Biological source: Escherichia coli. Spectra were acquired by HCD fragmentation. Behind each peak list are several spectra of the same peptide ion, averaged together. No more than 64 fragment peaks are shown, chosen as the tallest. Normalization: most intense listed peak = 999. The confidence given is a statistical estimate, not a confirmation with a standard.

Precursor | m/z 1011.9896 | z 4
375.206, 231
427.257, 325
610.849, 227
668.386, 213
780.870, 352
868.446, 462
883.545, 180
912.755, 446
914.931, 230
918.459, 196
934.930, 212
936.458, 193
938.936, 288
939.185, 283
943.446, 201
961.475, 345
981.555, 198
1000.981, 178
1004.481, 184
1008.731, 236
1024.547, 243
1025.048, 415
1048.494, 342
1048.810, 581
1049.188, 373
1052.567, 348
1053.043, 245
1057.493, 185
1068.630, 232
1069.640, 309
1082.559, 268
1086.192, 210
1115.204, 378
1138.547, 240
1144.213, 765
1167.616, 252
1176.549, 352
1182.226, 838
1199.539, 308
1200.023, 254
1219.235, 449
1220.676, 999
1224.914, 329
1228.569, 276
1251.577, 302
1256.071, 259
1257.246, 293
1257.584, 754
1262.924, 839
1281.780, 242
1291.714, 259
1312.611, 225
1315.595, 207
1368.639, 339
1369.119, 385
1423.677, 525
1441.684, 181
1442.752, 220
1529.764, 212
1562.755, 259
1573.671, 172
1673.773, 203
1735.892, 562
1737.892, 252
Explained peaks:
y6: 668.386
y9 +AEI: 981.555
y10 +A: 1052.567
y11+++ +A: 375.206
y12 +P: 1220.676
y12++: 610.849
y13 +A: 1291.714
y17: 1735.892
y17++: 868.446
Possible sequences:
* Q[Gln->pyro-Glu]QAYAAPMMQQPAQSNAAAPATVPSMEAPAAAEISGHIVR 0.60
* none of these 0.40